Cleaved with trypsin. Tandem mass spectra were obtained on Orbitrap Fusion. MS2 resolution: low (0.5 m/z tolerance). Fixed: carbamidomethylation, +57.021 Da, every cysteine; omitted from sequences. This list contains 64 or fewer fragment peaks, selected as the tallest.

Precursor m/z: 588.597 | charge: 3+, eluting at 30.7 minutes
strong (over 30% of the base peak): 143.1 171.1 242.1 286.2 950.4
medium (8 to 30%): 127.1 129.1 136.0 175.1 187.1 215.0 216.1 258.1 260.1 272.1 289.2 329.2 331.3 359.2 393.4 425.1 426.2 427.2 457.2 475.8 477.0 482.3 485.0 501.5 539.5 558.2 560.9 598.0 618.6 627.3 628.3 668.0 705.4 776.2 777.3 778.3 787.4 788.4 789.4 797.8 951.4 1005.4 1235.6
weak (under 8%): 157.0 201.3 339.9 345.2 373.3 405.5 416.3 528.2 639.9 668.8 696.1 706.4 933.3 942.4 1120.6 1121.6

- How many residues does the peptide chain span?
  Its length is 17 residues.

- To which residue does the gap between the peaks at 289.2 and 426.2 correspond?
  Gap 137.0: histidine (H), residue mass 137.1.

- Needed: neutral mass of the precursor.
  1762.769 Da, calculated as (m/z − 1.00728) × 3.

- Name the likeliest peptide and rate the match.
  1) AVDSGVDGIYCSNHGGR (confidence 0.99)

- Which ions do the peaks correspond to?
  * 136.0 = imm(Y)
* 143.1 = a2
* 171.1 = b2
* 175.1 = y1
* 258.1 = a3
* 286.2 = b3
* 289.2 = y3
* 345.2 = a4
* 373.3 = b4
* 426.2 = y4
* 475.8 = y8++
* 560.9 = y10++
* 618.6 = y11++
* 627.3 = y6
* 668.0 = y12++
* 787.4 = y7
* 788.4 = y7 13C
* 797.8 = y15++
* 933.3 = y8-NH3
* 950.4 = y8
* 1120.6 = y10
* 1235.6 = y11

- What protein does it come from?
  L-lactate 2-monooxygenase (MSMEI_3870, I7FNP4), residues 278 to 294.